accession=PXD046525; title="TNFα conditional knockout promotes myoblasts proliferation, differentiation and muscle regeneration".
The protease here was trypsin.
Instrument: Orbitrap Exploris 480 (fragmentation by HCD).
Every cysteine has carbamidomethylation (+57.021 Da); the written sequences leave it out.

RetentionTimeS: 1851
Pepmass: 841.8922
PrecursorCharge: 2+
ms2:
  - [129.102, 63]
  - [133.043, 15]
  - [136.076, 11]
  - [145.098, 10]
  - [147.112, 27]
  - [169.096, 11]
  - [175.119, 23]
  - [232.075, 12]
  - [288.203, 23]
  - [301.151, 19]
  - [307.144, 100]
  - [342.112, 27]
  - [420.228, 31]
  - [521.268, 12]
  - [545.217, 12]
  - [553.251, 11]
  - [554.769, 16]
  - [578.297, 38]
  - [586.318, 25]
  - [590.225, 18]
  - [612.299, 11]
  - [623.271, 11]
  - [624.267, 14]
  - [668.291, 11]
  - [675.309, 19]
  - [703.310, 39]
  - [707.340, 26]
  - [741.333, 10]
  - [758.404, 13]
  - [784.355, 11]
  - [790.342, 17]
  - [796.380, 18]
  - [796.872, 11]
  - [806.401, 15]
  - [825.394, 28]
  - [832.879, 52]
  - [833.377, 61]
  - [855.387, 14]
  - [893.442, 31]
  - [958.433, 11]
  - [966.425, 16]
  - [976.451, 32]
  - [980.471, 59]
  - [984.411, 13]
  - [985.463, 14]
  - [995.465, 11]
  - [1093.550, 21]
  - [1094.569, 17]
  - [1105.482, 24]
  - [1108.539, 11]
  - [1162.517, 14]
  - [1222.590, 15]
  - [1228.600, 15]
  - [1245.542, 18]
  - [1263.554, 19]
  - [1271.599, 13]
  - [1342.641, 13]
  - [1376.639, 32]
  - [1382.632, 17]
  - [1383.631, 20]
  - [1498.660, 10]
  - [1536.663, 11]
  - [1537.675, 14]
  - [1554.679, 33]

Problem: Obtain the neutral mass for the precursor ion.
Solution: Taking the proton mass 1.00728 off the m/z and then multiplying by 2 gives 1681.770 Da.

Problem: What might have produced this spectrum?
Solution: KGDCEISSVEGTLCK
Estimated confidence: 0.99

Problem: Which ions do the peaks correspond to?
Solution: 307.144 (y_2), 129.102 (y_1-H2O), 833.377 (p-NH3 2+), 980.471 (y_9), 832.879 (p-H2O 2+), 703.310 (b_6), 578.297 (y_5), 1554.679 (y_14), 1376.639 (b_13), 976.451 (b_9), 893.442 (y_8), 420.228 (y_3), 147.112 (y_1), 707.340 (y_6), 1105.482 (b_10), 1093.550 (y_10), 1383.631 (y_12 13C), 301.151 (b_3), 1263.554 (b_12), 675.309 (a_6), 590.225 (b_5), 1245.542 (b_12-H2O), 790.342 (b_7), 1382.632 (y_12), 133.043 (imm C(cam)), 806.401 (y_7), 1222.590 (y_11), 1162.517 (b_11), 1537.675 (b_14 13C), 169.096 (b_2-NH3), 958.433 (b_9-H2O), 623.271 (b_12-H2O 2+), 553.251 (b_10 2+), 1536.663 (b_14)

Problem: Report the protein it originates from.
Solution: CD302 antigen (Cd302, Q9DCG2), residues 137 to 151.

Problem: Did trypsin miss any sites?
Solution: 1 (after K1).

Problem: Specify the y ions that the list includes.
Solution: y1, y2, y3, y5, y6, y7, y8, y9, y10, y11, y12 and y14.